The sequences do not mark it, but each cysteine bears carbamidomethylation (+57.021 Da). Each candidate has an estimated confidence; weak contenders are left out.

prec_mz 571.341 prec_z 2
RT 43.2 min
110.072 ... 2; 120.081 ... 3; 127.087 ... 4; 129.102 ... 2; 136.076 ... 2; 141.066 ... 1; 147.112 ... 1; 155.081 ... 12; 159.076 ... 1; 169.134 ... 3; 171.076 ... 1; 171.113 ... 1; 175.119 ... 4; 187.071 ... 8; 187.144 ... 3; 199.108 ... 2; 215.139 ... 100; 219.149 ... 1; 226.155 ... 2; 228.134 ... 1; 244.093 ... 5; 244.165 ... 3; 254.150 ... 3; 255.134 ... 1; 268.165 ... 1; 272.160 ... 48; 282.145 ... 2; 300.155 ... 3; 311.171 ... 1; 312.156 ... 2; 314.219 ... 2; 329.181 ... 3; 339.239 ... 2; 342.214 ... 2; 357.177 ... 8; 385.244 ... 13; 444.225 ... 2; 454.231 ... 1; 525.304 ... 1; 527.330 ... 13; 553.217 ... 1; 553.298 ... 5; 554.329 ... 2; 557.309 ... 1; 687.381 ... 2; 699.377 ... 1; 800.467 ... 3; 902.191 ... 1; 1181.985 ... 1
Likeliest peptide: K(+114.04)VIGPFAAPK 90%
Modified residues: a diglycine remnant of ubiquitin on K1
Elemental formula: C54H88N14O13
Calculated monoisotopic mass: 1140.6655 Da
Explained intensity: 7%
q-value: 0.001
Protein match: Acetyl-coenzyme A synthetase (A0A0F7SUN2)
Location: 603-612
Species: Phaffia rhodozyma
Order not fixed by the main ion series: K1-V2, G4-A8
Fragment assignments: 147.112 -> y1; 244.165 -> y2; 687.381 -> y7; 800.467 -> y8; 342.214 -> b2; 129.102 -> y1-H2O; 226.155 -> y2-H2O; 314.219 -> a2; 120.081 -> immonium F

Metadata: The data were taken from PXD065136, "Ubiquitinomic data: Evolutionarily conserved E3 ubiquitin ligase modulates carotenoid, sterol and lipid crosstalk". Source species: Phaffia rhodozyma. Experimental condition: strain: CBS 6938; material: cells; time: 12 h culture; extract: K-ε-GG ubiquitin remnant peptide enrichment. Proteins were cut into peptides with trypsin. Note that the data were acquired on Q Exactive HF-X with HCD fragmentation.